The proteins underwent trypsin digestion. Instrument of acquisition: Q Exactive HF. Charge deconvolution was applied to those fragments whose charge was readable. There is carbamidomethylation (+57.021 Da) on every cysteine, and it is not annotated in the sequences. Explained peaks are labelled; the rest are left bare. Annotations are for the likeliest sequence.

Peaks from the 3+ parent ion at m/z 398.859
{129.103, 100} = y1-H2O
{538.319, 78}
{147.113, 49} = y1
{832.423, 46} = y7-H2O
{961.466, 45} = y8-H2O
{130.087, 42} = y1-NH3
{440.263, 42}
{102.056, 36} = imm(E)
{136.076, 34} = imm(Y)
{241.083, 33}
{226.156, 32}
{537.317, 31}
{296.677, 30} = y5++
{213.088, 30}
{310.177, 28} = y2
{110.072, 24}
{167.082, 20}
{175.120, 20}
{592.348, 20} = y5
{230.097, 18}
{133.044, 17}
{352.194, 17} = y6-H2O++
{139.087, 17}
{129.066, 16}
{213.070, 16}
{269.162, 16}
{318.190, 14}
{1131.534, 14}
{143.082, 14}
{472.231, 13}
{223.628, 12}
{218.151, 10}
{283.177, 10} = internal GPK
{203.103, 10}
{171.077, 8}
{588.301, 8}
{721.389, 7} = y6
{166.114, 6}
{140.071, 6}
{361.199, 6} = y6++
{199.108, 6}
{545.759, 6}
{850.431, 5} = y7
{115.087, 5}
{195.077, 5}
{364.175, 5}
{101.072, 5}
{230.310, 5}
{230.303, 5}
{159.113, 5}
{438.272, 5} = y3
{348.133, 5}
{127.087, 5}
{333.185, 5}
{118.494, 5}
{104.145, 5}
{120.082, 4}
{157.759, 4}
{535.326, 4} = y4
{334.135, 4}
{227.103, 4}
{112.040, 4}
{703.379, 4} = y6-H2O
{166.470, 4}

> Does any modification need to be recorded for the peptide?
No, none to report.

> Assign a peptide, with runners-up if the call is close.
NTEEEGPKYK, probability 0.99